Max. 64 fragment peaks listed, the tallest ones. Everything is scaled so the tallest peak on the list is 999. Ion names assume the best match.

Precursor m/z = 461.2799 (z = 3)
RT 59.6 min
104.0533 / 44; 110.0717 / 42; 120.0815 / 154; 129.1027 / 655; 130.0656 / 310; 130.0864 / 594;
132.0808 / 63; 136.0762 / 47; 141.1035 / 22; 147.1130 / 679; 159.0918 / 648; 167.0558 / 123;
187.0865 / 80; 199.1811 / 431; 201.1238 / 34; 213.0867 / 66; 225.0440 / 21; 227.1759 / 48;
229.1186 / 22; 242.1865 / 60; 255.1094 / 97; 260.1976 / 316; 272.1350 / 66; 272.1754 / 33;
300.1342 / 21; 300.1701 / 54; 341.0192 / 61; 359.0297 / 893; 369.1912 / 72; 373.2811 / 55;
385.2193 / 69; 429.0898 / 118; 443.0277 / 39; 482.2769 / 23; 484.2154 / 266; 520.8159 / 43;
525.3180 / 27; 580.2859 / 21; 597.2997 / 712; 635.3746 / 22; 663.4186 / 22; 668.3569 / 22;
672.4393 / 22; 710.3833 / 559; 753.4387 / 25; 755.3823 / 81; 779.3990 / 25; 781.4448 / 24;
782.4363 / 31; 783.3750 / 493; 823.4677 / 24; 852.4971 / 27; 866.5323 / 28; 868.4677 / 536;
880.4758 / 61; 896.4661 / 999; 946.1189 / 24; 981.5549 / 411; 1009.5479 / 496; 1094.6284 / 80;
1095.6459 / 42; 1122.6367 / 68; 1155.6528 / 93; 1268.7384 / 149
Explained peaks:
129.1027  y1-H2O
130.0864  y1-NH3
147.1130  y1
159.0918  imm(W)
199.1811  a2
227.1759  b2
242.1865  y2-H2O
260.1976  y2
369.1912  DRP internal
373.2811  y3
385.2193  IDR internal
484.2154  DRPD internal
520.8159  y8(2+)
672.4393  y5
710.3833  b6
823.4677  b7
981.5549  a8
1009.5479  b8
1122.6367  b9
1155.6528  y9
1268.7384  y10
Plausible peptides:
1. IIDRPDLWLLK: 0.99
Theoretical neutral mass: 1380.8129 Da | Precursor error: +3.6 ppm | Matched intensity: 50% | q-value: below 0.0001 | Source protein: Uncharacterized protein (TPHV1_10190, A0A0B7GSQ5) | Position in protein: 107-117 | Observed mass: 1380.818 Da | Stretches of unproven order: R4-D6

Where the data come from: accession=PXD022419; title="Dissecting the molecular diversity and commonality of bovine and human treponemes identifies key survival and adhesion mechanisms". The sample: material: cell pellet. Proteolysis: trypsin. Measured on Q Exactive.